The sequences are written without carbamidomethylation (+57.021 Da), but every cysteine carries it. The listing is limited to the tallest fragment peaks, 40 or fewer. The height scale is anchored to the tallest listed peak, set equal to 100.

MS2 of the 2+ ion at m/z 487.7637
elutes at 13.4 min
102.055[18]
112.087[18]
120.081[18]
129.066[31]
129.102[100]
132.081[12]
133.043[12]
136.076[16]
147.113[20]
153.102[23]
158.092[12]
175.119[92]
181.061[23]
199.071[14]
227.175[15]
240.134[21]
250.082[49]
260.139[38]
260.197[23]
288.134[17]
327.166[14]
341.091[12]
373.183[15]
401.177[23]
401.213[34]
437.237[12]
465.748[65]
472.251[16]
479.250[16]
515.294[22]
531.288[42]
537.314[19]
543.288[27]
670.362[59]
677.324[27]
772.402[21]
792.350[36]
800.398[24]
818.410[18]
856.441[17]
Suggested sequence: TWRLNER
Conf.: firm, 98%
Molecular formula: C42H67N15O12; Mass error: +3.6 ppm; Share of listed intensity explained: 36%; Bonds covered: 4 of 6; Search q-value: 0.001; Measured neutral mass: 973.513 Da; Order not shown by the fragments: L4-E6
Peak identities:
imm(E)	102.055
imm(R-NH3)	112.087
y1-NH3	158.092
y1	175.119
a2	260.139
b2	288.134
y3-NH3	401.177
y6²⁺	437.237
p-NH3²⁺	479.250
y4	531.288
y5-NH3	670.362
b6	800.398
y6-NH3	856.441
Probably mixed in: RSEVAKDFEPER (3+), giving b3 373.183, y3 401.213, b4 472.251, b5 543.288, y5 677.324, y6 792.350

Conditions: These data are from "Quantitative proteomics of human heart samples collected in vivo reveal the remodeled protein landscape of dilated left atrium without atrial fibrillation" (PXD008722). The analysed material came from Homo sapiens. Sample conditions: material: right atrium biopsy; clinical group: mitral valve regurgitation; fraction: 9. Enzymatic digestion was performed using trypsin. Acquired on Q Exactive with HCD.